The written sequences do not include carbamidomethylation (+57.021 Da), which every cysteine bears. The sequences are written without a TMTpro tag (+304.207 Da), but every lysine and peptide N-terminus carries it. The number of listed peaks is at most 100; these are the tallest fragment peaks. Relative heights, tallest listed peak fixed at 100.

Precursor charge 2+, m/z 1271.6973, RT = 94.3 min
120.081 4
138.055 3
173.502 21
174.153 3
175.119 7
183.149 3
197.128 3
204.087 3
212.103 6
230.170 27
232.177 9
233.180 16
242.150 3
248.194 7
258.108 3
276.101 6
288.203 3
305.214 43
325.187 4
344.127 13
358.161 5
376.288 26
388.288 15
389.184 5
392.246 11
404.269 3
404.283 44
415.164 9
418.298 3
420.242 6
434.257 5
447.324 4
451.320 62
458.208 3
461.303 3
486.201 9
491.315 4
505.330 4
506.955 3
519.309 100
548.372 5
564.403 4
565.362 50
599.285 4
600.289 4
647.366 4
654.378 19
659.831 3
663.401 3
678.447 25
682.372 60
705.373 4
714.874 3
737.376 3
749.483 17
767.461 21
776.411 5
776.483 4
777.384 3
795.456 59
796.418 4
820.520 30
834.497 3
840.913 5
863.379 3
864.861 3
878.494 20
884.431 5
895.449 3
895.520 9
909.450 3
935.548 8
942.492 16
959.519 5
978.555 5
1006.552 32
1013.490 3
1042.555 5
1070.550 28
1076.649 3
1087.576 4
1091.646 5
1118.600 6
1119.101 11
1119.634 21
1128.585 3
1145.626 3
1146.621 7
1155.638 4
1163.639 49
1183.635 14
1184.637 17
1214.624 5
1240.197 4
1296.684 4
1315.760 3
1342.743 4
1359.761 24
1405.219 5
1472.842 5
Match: VDYIM[Oxidation]QLPVPMDAALNK
P(correct): 99%
Calculated mass: 2541.3832 Da
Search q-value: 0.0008
Neutral mass: 2541.380 Da
Order not shown by the fragments: P8-V9, P10-M11
Fragment annotation: y1 at 451.320; y2 at 565.362; y3 at 678.447; y4 at 749.483; y5 at 820.520; y6 at 935.548; y8 at 1163.639; y10 at 1359.761; y11 at 1472.842; b1 at 404.283; b2 at 519.309; b3 at 682.372; b4 at 795.456; b5 at 942.492; b6 at 1070.550; b7 at 1183.635; y8-H2O at 1145.626; y8-NH3 at 1146.621; y10-NH3 at 1342.743; b5-CH4SO at 878.494; b6-CH4SO at 1006.552; b7-CH4SO at 1119.634; b9-CH4SO at 1315.760; a1 at 376.288; a2 at 491.315; a3 at 654.378; a4 at 767.461; a6 at 1042.555; a7 at 1155.638; int. PV at 197.128; int. QL at 242.150; int. DAA at 258.108; int. M[Oxidation]Q at 276.101; int. PMD at 344.127; int. IM[Oxidation]Q at 389.184; int. PMDA at 415.164; int. PMDAA at 486.201; int. PMDAAL at 599.285; tag ion at 305.214; b7 iso1 at 1184.637

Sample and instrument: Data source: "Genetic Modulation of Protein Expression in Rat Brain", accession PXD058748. The sample was sourced from Rattus norvegicus. The sample: material: whole brain. The digestion used trypsin. Fragmentation was carried out by HCD, with Orbitrap Fusion as the instrument.